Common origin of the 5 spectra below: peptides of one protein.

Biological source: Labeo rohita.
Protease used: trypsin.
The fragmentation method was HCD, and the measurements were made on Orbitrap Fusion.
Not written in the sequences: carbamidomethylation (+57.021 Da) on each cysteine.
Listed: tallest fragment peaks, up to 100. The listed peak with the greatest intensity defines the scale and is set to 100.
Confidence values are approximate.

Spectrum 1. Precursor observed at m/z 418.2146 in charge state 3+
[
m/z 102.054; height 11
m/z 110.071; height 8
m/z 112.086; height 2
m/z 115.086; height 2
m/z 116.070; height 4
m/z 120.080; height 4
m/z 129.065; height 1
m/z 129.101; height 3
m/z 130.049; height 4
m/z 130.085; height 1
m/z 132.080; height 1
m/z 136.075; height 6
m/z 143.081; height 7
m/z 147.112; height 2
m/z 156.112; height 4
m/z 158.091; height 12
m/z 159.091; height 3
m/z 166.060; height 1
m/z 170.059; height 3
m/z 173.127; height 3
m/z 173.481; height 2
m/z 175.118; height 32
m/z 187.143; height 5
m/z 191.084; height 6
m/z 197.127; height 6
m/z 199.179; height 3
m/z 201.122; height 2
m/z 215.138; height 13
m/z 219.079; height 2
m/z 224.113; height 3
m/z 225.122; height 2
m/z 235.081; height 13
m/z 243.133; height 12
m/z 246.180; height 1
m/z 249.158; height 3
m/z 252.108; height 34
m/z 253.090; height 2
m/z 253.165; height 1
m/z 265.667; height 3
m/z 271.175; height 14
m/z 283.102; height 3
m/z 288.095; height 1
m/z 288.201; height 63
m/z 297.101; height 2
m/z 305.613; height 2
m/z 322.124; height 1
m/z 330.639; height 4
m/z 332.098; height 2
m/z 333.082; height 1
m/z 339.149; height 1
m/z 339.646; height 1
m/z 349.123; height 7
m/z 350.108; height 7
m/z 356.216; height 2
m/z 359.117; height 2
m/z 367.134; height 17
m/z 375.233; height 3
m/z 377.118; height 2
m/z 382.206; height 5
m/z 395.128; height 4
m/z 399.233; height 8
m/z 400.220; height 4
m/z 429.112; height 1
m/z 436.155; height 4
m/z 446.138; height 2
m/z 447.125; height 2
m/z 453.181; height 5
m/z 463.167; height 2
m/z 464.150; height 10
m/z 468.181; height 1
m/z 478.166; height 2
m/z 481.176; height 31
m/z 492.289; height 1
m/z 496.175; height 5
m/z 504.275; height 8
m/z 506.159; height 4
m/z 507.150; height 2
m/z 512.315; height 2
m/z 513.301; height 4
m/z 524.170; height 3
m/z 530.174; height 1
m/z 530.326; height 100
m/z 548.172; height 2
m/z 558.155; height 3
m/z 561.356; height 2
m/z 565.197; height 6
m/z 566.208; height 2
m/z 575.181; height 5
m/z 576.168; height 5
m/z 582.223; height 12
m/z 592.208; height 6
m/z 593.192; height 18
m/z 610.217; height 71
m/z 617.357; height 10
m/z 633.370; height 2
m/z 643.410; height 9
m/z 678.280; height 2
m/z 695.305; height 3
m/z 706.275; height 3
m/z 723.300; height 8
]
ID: NHDNEIIELR - 99%
Explained peaks: E immonium 102.054 | H immonium 110.071 | R-NH3 immonium 112.086 | y1-NH3 158.091 | y1 175.118 | internal EI-CO 215.138 | a2 224.113 | internal EI-H2O 225.122 | b2-NH3 235.081 | internal EI 243.133 | b2 252.108 | internal HD 253.090 | y4²⁺ 265.667 | y2-NH3 271.175 | y2 288.201 | b5-NH3²⁺ 297.101 | b5²⁺ 305.613 | b3-H2O 349.123 | b3-NH3 350.108 | internal EII 356.216 | internal DNE 359.117 | b3 367.134 | y3-H2O 399.233 | y3-NH3 400.220 | a4 453.181 | b4-H2O 463.167 | b4-NH3 464.150 | b4 481.176 | internal HDNE 496.175 | y4-H2O 512.315 | y4-NH3 513.301 | y4 530.326 | a5 582.223 | b5-H2O 592.208 | b5-NH3 593.192 | b5 610.217 | y5 643.410 | a6 695.305 | b6-NH3 706.275 | b6 723.300

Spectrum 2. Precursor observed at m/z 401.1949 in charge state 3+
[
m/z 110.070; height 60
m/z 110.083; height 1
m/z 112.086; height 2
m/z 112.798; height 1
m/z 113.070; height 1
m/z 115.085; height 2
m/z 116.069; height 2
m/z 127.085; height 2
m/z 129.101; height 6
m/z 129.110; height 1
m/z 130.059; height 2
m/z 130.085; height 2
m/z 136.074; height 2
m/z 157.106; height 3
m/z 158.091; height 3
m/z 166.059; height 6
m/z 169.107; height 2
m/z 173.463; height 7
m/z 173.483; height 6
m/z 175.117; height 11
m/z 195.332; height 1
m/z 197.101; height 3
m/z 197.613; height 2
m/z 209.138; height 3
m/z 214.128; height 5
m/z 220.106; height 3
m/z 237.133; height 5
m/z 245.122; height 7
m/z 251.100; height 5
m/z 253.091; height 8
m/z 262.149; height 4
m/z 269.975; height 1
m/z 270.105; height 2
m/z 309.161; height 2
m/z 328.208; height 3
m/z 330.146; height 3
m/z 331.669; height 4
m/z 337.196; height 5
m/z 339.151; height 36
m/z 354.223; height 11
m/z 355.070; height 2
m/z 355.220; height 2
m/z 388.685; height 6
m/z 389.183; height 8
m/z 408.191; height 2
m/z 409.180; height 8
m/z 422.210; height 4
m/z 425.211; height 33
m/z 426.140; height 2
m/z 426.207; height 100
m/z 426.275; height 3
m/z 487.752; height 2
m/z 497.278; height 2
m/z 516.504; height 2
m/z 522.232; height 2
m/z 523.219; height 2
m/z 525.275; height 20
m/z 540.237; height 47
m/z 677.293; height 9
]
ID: RGPDVHDYSR - 99%
Explained peaks: H immonium 110.070 | R-NH3 immonium 112.086 | a1 129.110 | Y immonium 136.074 | y1-H2O 157.106 | y1-NH3 158.091 | y1 175.117 | b2-NH3 197.101 | internal VH-CO 209.138 | b2 214.128 | internal VH 237.133 | y2-NH3 245.122 | internal YS 251.100 | internal HD 253.091 | y2 262.149 | internal GPD 270.105 | y5-H2O²⁺ 330.146 | b6²⁺ 331.669 | y5²⁺ 339.151 | y6²⁺ 388.685 | b7²⁺ 389.183 | b4-H2O 408.191 | b4-NH3 409.180 | y3 425.211 | b4 426.207 | a5 497.278 | y4-H2O 522.232 | b5 525.275 | y4 540.237 | y5 677.293

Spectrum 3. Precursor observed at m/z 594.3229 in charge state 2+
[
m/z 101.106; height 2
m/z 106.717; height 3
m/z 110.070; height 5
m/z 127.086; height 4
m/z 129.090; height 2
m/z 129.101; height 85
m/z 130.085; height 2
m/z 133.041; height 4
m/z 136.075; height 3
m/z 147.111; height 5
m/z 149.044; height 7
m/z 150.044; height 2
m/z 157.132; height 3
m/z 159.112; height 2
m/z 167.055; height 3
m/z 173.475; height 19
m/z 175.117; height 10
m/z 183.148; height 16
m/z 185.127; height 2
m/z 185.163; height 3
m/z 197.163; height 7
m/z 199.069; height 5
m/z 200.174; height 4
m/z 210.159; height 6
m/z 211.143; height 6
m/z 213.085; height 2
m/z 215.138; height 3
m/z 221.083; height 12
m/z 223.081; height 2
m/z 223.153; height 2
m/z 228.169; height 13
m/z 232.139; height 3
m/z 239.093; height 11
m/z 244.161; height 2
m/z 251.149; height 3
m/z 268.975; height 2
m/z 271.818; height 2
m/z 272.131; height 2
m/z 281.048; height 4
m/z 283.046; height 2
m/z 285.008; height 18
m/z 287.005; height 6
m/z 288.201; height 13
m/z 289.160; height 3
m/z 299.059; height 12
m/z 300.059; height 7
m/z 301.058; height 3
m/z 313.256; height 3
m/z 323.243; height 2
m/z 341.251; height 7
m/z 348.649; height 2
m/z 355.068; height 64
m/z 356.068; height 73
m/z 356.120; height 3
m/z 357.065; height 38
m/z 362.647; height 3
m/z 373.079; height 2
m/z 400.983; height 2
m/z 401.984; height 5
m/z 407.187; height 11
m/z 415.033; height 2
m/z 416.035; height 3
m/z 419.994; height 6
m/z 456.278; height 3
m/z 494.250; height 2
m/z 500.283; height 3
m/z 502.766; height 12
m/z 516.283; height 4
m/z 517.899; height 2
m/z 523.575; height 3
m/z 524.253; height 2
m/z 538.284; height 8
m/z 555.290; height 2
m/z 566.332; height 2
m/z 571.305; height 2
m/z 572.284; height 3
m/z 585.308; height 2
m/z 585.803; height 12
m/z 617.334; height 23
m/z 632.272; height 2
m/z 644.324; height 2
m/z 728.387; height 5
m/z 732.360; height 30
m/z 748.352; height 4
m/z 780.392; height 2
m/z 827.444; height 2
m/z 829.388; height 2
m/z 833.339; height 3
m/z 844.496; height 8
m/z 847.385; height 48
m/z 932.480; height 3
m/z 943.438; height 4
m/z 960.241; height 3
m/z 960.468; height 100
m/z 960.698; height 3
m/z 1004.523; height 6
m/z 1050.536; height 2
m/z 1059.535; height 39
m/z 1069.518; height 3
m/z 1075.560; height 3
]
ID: KVIDDTNLNR - 99%
Explained peaks: a1 101.106 | y1 175.117 | a2 200.174 | b2-H2O 210.159 | b2-NH3 211.143 | b2 228.169 | y2-NH3 272.131 | y2 289.160 | a3 313.256 | b3-H2O 323.243 | b3 341.251 | b4 456.278 | y4 516.283 | b5 571.305 | prec-H2O²⁺ 585.308 | prec-NH3²⁺ 585.803 | y5 617.334 | y6 732.360 | y7 847.385 | y8-NH3 943.438 | y8 960.468 | y9 1059.535

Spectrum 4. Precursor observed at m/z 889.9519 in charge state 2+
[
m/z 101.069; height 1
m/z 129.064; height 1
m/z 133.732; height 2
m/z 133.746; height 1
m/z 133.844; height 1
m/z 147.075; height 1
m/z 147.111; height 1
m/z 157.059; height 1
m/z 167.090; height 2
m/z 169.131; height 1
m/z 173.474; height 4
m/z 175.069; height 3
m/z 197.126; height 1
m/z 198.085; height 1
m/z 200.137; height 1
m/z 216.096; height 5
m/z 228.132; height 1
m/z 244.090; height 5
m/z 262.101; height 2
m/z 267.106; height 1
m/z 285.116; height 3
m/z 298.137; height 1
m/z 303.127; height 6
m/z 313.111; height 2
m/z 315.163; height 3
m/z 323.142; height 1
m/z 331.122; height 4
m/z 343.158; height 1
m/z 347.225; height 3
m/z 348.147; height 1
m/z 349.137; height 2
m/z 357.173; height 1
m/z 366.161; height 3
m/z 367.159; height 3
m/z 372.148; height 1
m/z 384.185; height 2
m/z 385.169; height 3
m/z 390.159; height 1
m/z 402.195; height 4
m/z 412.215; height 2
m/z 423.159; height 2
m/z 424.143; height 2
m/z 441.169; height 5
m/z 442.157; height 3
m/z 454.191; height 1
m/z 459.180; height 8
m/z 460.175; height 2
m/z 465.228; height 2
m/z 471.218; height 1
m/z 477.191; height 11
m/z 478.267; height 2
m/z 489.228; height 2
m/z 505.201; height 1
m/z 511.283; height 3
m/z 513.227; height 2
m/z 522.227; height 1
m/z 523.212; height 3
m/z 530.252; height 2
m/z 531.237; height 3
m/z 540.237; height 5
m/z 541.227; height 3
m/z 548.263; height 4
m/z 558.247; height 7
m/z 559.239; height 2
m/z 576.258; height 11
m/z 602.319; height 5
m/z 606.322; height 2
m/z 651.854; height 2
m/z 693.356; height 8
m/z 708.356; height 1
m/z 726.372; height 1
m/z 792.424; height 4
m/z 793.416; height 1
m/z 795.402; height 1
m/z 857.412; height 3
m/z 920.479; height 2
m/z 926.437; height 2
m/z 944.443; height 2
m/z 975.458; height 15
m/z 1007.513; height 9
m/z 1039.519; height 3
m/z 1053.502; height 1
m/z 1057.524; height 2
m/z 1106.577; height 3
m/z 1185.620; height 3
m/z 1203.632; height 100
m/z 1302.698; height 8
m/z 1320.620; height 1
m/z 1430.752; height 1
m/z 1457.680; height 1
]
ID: SSSSQVPVSQVSQMSIK - 99%
Explained peaks: Q immonium 101.069 | a2 147.075 | y1 147.111 | b2-H2O 157.059 | internal VP-CO 169.131 | b2 175.069 | internal VP 197.126 | internal SQ-H2O 198.085 | internal QV-CO 200.137 | internal SQ 216.096 | internal QV 228.132 | b3-H2O 244.090 | b3 262.101 | internal SSQ-H2O 285.116 | internal SSQ 303.127 | internal SQV 315.163 | b4-H2O 331.122 | y3 347.225 | b4 349.137 | internal SSSQ 390.159 | internal SSQV 402.195 | internal SQVP 412.215 | b5-H2O 459.180 | b5 477.191 | y4 478.267 | internal PVSQV 511.283 | a6 548.263 | b6-H2O 558.247 | b6-NH3 559.239 | b6 576.258 | y11²⁺ 602.319 | y5 606.322 | y12²⁺ 651.854 | y6 693.356 | y7 792.424 | y8 920.479 | y9 1007.513 | y10 1106.577 | y11-H2O 1185.620 | y11 1203.632 | y12 1302.698 | y13 1430.752

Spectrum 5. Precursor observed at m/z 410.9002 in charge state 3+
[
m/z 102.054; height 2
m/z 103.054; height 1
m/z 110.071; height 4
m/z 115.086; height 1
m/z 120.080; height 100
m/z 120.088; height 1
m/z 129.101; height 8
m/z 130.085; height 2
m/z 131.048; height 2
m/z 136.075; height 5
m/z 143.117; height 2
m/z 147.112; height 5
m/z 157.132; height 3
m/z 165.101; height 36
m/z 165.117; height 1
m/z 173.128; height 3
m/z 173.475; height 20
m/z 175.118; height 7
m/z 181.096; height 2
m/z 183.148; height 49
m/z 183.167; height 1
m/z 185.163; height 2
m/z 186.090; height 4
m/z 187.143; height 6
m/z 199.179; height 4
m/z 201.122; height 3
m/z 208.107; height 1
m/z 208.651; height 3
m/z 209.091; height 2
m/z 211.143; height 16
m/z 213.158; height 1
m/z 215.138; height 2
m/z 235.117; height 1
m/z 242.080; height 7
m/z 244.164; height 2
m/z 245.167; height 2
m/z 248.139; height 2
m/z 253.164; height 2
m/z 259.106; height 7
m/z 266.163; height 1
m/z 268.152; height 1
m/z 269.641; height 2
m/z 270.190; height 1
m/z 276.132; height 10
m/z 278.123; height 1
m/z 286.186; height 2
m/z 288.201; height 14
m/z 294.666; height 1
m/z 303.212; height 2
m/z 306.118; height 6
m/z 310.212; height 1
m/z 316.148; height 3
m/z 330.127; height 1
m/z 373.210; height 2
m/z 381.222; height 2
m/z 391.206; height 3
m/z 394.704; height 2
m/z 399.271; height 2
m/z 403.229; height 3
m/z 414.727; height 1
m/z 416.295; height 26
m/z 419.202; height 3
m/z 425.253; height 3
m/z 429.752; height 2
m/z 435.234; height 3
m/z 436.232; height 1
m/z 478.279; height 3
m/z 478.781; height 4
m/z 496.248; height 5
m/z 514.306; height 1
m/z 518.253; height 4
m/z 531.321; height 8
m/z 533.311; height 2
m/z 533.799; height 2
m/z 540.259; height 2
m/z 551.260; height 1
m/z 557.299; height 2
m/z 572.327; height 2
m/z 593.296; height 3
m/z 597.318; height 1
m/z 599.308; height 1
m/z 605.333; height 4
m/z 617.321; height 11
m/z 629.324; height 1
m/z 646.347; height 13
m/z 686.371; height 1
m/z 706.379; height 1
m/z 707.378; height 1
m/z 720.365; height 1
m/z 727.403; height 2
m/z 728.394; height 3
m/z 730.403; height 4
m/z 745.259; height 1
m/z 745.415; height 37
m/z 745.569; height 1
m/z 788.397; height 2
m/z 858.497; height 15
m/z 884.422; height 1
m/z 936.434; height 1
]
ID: FQPIVDDLRK - 99%
Explained peaks: F immonium 120.080 | y1-H2O 129.101 | y1-NH3 130.085 | y1 147.112 | internal PI-CO 183.148 | internal IV-CO 185.163 | y3²⁺ 208.651 | internal PI 211.143 | internal IV 213.158 | a2 248.139 | b2-NH3 259.106 | y4²⁺ 266.163 | internal LR 270.190 | b2 276.132 | y2-NH3 286.186 | y2 303.212 | internal PIV 310.212 | internal VDD 330.127 | y6²⁺ 373.210 | y3-NH3 399.271 | y3 416.295 | y7²⁺ 429.752 | y8²⁺ 478.279 | y8²⁺ iso1 478.781 | y4 531.321 | y9-NH3²⁺ 533.799 | internal PIVDD 540.259 | y5-NH3 629.324 | y5 646.347 | y6-H2O 727.403 | y6-NH3 728.394 | y6 745.415 | y7 858.497

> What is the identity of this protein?
Type I cytoskeletal 18 (ROHU_030168, A0A498L7I0).

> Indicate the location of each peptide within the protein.
SSSSQVPVSQVSQMSIK (11-27), RGPDVHDYSR (126-135), FQPIVDDLRK (136-145), KVIDDTNLNR (194-203), NHDNEIIELR (223-232).

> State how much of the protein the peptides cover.
13%, that is 57 of 434 residues.